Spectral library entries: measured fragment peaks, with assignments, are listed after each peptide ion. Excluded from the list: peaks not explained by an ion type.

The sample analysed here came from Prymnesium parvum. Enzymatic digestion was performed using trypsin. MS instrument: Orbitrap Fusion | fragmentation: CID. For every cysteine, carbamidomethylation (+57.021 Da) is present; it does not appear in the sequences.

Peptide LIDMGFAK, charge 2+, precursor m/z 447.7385
422.239 3 y(4)
553.284 6 y(5)
668.318 100 y(6)
781.391 5 y(7)
Estimated confidence: 99%